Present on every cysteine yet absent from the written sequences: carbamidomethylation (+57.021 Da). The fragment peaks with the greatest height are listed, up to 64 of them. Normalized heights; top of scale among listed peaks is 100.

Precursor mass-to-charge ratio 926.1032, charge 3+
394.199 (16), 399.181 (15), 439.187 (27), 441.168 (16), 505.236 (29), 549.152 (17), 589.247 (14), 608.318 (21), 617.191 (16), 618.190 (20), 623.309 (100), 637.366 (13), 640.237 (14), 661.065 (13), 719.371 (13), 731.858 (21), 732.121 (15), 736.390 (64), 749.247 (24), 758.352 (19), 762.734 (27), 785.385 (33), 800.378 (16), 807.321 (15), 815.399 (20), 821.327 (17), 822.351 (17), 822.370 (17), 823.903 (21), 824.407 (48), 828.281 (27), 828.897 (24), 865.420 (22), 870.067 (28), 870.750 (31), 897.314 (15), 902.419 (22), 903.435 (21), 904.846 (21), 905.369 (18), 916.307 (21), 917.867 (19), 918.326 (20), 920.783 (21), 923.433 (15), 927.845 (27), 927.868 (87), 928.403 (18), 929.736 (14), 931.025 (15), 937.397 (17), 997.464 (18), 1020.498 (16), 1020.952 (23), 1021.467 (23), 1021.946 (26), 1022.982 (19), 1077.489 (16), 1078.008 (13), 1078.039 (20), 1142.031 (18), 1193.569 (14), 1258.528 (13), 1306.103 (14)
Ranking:
1) APPQTQLPSGASSGTGSASATHGGGPSPGTR - 60%
2) another sequence or form - 40%
Observed mass: 2775.288 Da
Explained peaks: 623.309 is b6, 719.371 is b7-NH3, 736.390 is b7, 785.385 is y9, 1020.952 is y24++, 1077.489 is y12-NH3

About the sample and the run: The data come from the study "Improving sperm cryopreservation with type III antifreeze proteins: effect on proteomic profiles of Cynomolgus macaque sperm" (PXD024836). Sample details: organism: Macaca fascicularis; material: sperm. Protease used: trypsin. Acquisition was done on timsTOF Pro.